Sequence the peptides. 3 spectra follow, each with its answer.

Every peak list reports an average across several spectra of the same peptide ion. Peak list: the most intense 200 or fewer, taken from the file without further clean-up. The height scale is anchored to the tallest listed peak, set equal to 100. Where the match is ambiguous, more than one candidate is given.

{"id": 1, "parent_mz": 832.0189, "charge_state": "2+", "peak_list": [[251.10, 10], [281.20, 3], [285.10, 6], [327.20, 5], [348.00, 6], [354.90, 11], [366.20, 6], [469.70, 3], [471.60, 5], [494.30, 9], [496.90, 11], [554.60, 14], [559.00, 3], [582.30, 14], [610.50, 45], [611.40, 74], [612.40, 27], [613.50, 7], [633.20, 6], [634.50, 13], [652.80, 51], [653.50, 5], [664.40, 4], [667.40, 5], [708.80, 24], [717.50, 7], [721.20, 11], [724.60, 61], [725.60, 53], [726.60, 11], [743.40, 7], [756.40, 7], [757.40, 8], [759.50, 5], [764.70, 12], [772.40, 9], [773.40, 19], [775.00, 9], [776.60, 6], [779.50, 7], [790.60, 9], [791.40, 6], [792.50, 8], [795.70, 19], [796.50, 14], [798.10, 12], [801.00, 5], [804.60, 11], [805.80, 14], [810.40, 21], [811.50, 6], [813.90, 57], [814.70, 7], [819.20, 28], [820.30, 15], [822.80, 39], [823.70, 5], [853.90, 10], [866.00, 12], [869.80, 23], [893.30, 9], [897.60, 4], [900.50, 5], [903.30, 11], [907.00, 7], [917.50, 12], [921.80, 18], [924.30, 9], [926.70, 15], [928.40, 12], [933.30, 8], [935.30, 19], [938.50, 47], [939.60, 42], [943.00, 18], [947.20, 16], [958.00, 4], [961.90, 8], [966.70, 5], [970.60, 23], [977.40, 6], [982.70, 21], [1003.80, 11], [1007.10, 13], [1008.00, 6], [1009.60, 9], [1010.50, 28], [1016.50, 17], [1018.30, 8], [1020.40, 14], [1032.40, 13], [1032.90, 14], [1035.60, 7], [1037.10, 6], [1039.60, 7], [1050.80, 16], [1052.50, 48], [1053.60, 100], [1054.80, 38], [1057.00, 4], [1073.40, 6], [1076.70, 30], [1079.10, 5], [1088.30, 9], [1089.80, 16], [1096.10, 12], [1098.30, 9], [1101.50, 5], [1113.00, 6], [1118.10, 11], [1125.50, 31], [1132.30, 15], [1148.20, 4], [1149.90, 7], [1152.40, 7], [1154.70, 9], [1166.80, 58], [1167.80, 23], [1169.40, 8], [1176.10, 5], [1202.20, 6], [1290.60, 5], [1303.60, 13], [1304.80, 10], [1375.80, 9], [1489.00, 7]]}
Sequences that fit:
1) VLFHLDTLLPLILR 99%
Modified residues: none | Calculated monoisotopic mass: 1662.0232 Da | Matched intensity: 31% | Protein: Uncharacterized protein C1105.01 (SPBC1105.01, Q9Y824) | Location: 870-883 | Species: Schizosaccharomyces pombe
Peaks accounted for:
a5 582.30
b5 610.50
y5 611.40
y5 iso1 612.40
y11++ 652.80
y6 724.60
parent-H2O++ 822.80
y8 938.50
b9 1052.50
y9 1053.60
y10 1166.80
y10 iso1 1167.80
b12 1375.80
b13 1489.00

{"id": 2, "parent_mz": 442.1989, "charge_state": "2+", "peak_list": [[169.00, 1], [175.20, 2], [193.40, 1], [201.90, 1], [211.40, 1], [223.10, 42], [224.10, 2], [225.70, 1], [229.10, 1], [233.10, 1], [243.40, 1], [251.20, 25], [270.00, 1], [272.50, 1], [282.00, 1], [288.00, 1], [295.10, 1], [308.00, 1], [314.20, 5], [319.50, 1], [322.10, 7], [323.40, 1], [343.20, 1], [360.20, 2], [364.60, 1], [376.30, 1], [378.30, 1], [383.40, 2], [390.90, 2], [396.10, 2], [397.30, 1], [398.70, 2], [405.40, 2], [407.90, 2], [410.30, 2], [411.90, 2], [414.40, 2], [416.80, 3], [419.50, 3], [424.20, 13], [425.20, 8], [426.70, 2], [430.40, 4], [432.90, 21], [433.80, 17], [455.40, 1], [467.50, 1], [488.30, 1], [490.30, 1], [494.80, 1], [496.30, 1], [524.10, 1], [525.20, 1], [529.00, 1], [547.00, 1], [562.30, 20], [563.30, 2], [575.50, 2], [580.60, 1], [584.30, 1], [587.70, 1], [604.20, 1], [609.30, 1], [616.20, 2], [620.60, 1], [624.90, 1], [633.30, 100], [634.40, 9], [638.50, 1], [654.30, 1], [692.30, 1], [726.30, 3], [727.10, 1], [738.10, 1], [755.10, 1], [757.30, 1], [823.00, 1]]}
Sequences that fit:
1) SYADSNAR 99%
Modified residues: none | Calculated monoisotopic mass: 882.3832 Da | Matched intensity: 67% | Protein: MICOS complex subunit mic10 (mic10, Q9HFF0) | Location: 59-66 | Species: Schizosaccharomyces pombe
Peaks accounted for:
a2 223.10
b2 251.20
b3 322.10
y3 360.20
y7++ 398.70
parent-H2O++ 432.90
y5 562.30
y5 iso1 563.30
y6 633.30
y6 iso1 634.40

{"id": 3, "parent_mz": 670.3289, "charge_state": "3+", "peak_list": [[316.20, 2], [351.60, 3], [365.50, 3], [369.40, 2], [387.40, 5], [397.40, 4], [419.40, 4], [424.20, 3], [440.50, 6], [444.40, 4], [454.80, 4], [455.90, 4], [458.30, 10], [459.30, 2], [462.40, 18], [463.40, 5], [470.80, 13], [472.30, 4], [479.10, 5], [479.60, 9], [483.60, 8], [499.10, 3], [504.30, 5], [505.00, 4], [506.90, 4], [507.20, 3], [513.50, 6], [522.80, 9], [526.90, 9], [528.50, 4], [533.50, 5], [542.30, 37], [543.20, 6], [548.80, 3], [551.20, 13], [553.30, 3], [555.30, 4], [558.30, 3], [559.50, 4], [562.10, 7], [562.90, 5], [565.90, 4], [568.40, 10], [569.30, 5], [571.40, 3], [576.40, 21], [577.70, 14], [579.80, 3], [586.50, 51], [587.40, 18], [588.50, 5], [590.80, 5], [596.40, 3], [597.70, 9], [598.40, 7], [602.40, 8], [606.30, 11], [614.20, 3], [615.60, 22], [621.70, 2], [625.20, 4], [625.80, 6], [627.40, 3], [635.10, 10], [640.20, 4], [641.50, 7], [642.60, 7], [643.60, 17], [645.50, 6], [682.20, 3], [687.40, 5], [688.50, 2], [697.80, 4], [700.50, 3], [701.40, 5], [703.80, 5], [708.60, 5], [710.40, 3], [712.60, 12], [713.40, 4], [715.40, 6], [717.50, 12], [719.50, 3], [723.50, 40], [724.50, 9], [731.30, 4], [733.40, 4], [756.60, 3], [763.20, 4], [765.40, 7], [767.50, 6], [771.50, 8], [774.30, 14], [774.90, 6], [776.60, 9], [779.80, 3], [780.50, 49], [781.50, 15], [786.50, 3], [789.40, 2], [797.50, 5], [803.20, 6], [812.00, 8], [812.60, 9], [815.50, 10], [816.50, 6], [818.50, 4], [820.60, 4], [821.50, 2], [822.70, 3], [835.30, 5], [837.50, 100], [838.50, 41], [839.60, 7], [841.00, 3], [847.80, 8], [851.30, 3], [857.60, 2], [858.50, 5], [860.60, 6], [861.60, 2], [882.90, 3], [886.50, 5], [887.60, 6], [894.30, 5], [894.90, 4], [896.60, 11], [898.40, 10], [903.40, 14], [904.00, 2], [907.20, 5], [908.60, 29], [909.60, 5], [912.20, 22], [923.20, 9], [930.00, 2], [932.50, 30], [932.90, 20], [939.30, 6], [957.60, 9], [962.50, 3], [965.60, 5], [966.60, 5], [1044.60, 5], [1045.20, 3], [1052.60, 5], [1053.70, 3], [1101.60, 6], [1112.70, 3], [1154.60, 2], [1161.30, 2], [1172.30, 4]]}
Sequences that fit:
1) SVEAAQTQAASGAGGFNPFAK 99%
Modified residues: none | Calculated monoisotopic mass: 2007.9650 Da | Matched intensity: 52% | Protein: Heat shock protein sti1 homolog (sti1, Q9USI5) | Location: 112-132 | Species: Schizosaccharomyces pombe
Peaks accounted for:
b3 316.20
b5 458.30
b5 iso1 459.30
y4 462.40
y4 iso1 463.40
b10++ 479.60
b11++ 522.80
y11++ 526.90
b12-H2O++ 542.30
b6-H2O 568.40
y5 576.40
b6 586.50
b6 iso1 587.40
b14++ 615.60
b15-H2O++ 635.10
b7 687.40
b7 iso1 688.50
y15++ 712.60
b16++ 717.50
y6 723.50
y6 iso1 724.50
y16++ 776.60
y7 780.50
y7 iso1 781.50
b8 815.50
b8 iso1 816.50
y8 837.50
y8 iso1 838.50
b9 886.50
b19++ 896.60
y9 908.60
y9 iso1 909.60
y19++ 912.20
b20-H2O++ 923.20
b10 957.60
y10 965.60
b11 1044.60
y11 1052.60
y11 iso1 1053.70
b12 1101.60
b13-H2O 1154.60

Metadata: organism=Schizosaccharomyces pombe. How were the ions fragmented? By CID. MS2 resolution: low (0.5 m/z tolerance).